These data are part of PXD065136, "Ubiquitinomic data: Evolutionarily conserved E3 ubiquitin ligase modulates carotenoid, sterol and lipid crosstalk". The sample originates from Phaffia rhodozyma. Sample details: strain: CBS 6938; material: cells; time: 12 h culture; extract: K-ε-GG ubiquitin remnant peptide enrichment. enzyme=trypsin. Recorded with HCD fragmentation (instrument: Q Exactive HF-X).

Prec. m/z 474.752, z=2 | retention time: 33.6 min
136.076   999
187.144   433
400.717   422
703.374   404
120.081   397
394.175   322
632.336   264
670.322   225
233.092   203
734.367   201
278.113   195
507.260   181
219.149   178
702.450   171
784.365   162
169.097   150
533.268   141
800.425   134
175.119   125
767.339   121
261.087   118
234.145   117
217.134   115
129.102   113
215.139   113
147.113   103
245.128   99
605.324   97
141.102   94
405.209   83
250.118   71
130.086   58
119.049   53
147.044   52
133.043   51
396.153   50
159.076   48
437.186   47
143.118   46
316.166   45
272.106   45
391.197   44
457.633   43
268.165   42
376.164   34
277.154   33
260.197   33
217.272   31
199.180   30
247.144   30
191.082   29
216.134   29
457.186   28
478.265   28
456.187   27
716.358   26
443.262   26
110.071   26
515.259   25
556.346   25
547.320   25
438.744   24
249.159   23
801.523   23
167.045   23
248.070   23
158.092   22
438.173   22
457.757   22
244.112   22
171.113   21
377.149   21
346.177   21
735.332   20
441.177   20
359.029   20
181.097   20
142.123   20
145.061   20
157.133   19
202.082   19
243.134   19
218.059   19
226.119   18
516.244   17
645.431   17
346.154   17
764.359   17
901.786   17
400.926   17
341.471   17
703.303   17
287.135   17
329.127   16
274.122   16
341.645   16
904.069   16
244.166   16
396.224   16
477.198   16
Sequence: FPAVQTER as its M+1 isotope
Confidence: highly likely, 90%
Other candidates: none close
Modifications: none; Elemental formula: C42H66N12O13; Monoisotopic mass: 946.4872 Da; Share of listed intensity explained: 28%; Bonds covered: 6 of 7; Precursor neutral mass: 947.489 Da (M+1 peak); Residues whose order the peaks leave open: T6-E7
What each peak is:
y_7++: 400.72
y_6+: 703.37
imm F: 120.08
y_5+: 632.34
y_4+: 533.27
y_7+: 800.43
y_1+: 175.12
a_2+: 217.13
b_2+: 245.13
y_3+: 405.21
b_3+: 316.17
int PAV: 268.17
y_4-H2O+: 515.26
y_1-NH3+: 158.09
y_4-NH3+: 516.24
y_2-NH3+: 287.14
int PAVQ: 396.22
Apparently also in the isolation window: YNYLC(cam)SK/2 at m/z 474.22, with y_1+ 147.11, y_2+ 234.15, b_2+ 278.11, y_3+ 394.18, b_3+ 441.18, y_4+ 507.26, y_5+ 670.32, y_6+ 784.37